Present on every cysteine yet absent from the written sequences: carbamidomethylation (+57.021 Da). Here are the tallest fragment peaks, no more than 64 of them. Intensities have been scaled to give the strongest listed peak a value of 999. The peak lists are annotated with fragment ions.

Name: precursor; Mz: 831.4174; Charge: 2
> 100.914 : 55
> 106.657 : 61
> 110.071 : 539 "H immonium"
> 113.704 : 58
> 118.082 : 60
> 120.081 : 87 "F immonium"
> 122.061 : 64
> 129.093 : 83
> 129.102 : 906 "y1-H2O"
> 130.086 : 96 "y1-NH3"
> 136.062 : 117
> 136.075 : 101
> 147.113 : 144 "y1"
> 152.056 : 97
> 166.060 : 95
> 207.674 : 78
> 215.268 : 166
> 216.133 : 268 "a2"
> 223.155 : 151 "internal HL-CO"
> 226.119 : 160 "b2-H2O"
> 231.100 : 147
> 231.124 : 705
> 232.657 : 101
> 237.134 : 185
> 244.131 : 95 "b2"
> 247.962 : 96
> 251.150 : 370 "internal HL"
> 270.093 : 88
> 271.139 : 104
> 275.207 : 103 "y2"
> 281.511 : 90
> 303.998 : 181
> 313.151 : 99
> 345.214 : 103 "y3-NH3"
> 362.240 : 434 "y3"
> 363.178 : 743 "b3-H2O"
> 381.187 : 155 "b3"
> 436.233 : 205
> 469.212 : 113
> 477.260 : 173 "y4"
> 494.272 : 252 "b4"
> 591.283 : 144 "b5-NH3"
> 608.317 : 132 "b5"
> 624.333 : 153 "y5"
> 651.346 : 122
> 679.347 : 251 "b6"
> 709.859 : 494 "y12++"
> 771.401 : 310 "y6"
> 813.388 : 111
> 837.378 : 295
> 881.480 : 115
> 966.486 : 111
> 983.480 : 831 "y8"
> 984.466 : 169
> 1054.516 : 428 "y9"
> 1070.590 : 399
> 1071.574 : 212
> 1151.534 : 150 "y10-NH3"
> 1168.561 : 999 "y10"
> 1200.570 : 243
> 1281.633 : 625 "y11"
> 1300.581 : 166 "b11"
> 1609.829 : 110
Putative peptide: DKHLNAPDFFDSKK, 99%
PTMs: none
Molecular formula: C75H112N20O23
Bonds covered: 11 of 13
Protein's organism: Helicobacter cinaedi
Observed mass: 1660.820 Da

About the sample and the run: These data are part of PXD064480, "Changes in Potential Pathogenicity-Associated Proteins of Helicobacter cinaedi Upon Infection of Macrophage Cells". Species: Helicobacter cinaedi CCUG 18818 = ATCC BAA-847. The sample: strain: ATCC BAA-847. Cleaved with trypsin. Measurements were performed with Q Exactive HF as the instrument.